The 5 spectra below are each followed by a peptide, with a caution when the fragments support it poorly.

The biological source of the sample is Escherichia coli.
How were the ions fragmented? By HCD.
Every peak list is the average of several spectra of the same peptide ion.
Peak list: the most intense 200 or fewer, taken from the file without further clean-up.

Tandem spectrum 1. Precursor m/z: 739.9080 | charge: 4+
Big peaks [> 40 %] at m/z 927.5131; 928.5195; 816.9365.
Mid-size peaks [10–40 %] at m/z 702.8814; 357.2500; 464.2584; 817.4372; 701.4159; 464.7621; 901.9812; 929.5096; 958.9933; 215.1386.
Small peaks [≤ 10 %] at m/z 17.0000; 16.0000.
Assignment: EVVSHGVRAEIVQLDLGNLPEGALALEK
Match confidence: weak, 60%
Fragment annotation: 927.5131 y9+, 928.5195 y9+ isotope, 816.9365 b15++, 702.8814 b13++, 464.2584 y9++, 817.4372 b15++ isotope, 701.4159 y7+, 464.7621 y9++ isotope, 901.9812 b17++, 929.5096 y9+ 2nd isotope

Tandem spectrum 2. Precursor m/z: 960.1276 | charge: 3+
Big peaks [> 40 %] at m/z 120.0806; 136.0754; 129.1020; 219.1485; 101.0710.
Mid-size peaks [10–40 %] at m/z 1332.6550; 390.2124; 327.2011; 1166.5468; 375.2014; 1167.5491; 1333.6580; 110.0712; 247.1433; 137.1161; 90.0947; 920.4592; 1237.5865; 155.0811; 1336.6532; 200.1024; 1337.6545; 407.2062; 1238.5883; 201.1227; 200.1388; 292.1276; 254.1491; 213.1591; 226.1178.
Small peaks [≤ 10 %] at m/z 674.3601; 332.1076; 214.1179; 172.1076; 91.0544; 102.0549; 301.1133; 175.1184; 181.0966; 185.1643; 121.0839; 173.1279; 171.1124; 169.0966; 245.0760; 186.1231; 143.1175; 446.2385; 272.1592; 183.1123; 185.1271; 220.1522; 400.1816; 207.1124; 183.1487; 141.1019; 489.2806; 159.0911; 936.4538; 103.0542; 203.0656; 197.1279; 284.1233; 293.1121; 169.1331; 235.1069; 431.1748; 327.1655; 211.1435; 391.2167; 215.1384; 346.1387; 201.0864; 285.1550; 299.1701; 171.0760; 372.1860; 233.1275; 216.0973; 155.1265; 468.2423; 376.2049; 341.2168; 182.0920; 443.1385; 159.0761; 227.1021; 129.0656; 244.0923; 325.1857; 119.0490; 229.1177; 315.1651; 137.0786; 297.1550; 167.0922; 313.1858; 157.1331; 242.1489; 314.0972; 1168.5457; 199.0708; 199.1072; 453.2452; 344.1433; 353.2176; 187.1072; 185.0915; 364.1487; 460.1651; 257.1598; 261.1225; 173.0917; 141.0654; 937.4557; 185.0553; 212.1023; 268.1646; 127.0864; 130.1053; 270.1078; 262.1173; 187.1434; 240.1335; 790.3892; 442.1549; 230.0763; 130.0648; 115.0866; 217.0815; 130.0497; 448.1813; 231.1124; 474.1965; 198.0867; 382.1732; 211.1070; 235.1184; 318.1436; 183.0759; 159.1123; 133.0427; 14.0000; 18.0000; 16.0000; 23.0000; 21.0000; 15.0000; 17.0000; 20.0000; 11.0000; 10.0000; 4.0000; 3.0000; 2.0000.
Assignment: FVQAYQSDEVYEAANKVFN(deam)GGAVKGW
Match confidence: strong, 90%
Molecular formula: C132H188N32O41; Calculated mass: 2877.3610 Da; Share of listed intensity explained: 36%; Source protein: D-methionine-binding lipoprotein MetQ (metQ, P28635)
Fragment annotation: 120.0806 Imm-F, 136.0754 Imm-Y, 219.1485 a2+, 101.0710 Imm-Q, 390.2124 y3+, 375.2014 b3+, 247.1433 b2+, 674.3601 y7+, 332.1076 internal SDE, 102.0549 Imm-E, 301.1133 internal N(deam)GGA, 121.0839 Imm-F isotope, 446.2385 b4+, 220.1522 a2+ isotope, 489.2806 y4+, 159.0911 Imm-W, 936.4538 y9+, 431.1748 internal SDEV, 391.2167 y3+ isotope, 346.1387 internal YEA-H2O, 285.1550 internal GGAV, 299.1701 internal VQA, 376.2049 b3+ isotope, 137.0786 Imm-Y isotope, 314.0972 internal SDE-H2O, 344.1433 internal DEV, 364.1487 internal YEA, 460.1651 internal QSDE, 937.4557 y9+ isotope, 262.1173 y2+, 230.0763 internal N(deam)GG

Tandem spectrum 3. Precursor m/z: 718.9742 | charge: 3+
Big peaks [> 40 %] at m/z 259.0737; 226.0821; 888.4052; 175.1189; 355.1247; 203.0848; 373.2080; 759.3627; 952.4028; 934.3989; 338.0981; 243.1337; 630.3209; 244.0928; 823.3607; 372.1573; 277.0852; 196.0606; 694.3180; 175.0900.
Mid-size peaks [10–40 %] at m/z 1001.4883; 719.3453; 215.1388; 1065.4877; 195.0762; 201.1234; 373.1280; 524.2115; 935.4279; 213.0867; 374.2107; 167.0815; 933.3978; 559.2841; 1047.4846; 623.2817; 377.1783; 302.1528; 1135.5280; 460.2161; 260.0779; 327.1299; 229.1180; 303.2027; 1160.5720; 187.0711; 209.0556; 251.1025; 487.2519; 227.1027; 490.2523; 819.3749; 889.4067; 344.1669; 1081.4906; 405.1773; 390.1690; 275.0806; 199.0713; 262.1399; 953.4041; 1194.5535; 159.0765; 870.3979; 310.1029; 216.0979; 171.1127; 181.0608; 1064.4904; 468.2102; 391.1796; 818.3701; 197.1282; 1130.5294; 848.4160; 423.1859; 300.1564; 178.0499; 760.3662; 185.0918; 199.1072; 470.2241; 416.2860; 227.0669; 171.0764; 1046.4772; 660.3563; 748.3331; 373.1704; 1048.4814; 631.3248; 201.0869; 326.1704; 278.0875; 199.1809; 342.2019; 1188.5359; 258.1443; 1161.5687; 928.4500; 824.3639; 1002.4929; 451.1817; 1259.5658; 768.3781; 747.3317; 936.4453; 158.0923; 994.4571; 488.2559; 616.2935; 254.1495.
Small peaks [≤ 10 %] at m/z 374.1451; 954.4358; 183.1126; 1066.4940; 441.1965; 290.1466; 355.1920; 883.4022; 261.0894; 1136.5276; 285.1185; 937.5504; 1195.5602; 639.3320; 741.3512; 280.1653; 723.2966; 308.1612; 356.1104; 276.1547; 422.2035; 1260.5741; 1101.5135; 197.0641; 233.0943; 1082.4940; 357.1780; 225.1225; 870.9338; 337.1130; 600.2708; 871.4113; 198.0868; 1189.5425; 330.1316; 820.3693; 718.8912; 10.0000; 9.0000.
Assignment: GGC(cam)TFC(cam)NVASFADEAQQHR
Match confidence: strong, 90%
Molecular formula: C88H131N29O31S2; Calculated mass: 2153.9007 Da; Share of listed intensity explained: 6%; Source protein: Protein YhcC (yhcC, P0ADW6)
Fragment annotation: 175.1189 y1+, 275.0806 b3+, 1188.5359 y10+, 1259.5658 y11+, 768.3781 y6+, 158.0923 y1-NH3+, 954.4358 y8+, 883.4022 y7+, 639.3320 y5+, 1260.5741 y11+ isotope, 1101.5135 y9+, 1189.5425 y10+ isotope

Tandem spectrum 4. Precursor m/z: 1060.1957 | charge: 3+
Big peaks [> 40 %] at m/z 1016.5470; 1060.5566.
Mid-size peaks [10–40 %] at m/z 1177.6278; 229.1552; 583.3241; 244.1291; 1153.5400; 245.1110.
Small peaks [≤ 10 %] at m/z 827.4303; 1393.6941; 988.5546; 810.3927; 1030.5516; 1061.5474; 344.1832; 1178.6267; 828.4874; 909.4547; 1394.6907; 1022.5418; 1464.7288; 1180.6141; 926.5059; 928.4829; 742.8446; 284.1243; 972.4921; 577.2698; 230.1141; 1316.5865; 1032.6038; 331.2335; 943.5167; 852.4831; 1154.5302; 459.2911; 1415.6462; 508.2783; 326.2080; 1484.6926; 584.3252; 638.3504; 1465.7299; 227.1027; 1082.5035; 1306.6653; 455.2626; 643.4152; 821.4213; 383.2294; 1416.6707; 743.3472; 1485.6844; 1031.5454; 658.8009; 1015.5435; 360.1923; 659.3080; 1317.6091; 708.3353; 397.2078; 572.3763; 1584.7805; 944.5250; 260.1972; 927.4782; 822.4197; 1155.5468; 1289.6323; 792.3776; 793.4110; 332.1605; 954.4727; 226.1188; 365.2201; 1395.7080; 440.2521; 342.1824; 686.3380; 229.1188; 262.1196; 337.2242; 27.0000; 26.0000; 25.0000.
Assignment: GGLDAVTHAMEAYVSVLASEFSDGQALQALK
Match confidence: very strong, 99%
Molecular formula: C139H220N36O47S; Calculated mass: 3177.5652 Da; Share of listed intensity explained: 31%; Source protein: Bifunctional aldehyde-alcohol dehydrogenase AdhE (adhE, P0A9Q7)
Fragment annotation: 1177.6278 y11+, 1153.5400 b12+, 1393.6941 y13+, 1030.5516 y10+, 1178.6267 y11+ isotope, 828.4874 y8+, 1394.6907 y13+ isotope, 1464.7288 y14+, 926.5059 y9-NH3+, 742.8446 b15-H2O++, 577.2698 b12++, 1316.5865 b13+, 331.2335 y3+, 943.5167 y9+, 1154.5302 b12+ isotope, 459.2911 y4+, 1415.6462 b14+, 1484.6926 b15-H2O+, 1465.7299 y14+ isotope, 1082.5035 b11+, 1306.6653 y12+, 643.4152 y6+, 1416.6707 b14+ isotope, 743.3472 b15-H2O++ isotope, 1485.6844 b15-H2O+ isotope, 1031.5454 y10+ isotope, 658.8009 b13++, 659.3080 b13++ isotope, 1317.6091 b13+ isotope, 708.3353 b14++, 572.3763 y5+, 944.5250 y9+ isotope, 260.1972 y2+, 1155.5468 b12+ 2nd isotope, 1289.6323 y12-NH3+, 792.3776 b16-H2O++, 1395.7080 y13+ 2nd isotope

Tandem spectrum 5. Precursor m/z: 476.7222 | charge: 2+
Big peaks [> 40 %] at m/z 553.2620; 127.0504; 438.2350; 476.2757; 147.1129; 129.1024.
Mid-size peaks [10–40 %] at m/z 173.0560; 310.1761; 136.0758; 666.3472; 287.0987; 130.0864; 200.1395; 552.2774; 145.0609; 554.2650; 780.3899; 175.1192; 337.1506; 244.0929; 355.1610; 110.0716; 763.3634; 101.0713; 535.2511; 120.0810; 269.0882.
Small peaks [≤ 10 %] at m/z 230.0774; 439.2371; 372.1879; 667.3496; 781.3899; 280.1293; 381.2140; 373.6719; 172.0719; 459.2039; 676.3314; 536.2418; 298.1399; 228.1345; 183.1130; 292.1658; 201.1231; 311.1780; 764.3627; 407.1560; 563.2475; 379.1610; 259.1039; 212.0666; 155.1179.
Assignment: GDNIN(deam)GAYK
Match confidence: very strong, 99%
Molecular formula: C40H61N11O16; Calculated mass: 951.4298 Da; Share of listed intensity explained: 67%
Fragment annotation: 553.2620 y5+, 438.2350 y4+, 147.1129 y1+, 129.1024 y1-H2O+, 173.0560 b2+, 310.1761 y2+, 136.0758 Imm-Y, 666.3472 y6+, 287.0987 b3+, 130.0864 y1-NH3+, 200.1395 internal NI-CO, 145.0609 a2+, 554.2650 y5+ isotope, 780.3899 y7+, 244.0929 internal N(deam)GA, 763.3634 y7-NH3+, 269.0882 b3-H2O+, 230.0774 internal DN, 439.2371 y4+ isotope, 667.3496 y6+ isotope, 781.3899 y7+ isotope, 381.2140 y3+, 228.1345 internal NI, 292.1658 y2-H2O+, 311.1780 y2+ isotope, 764.3627 y7-NH3+ isotope, 407.1560 internal N(deam)GAY, 259.1039 a3+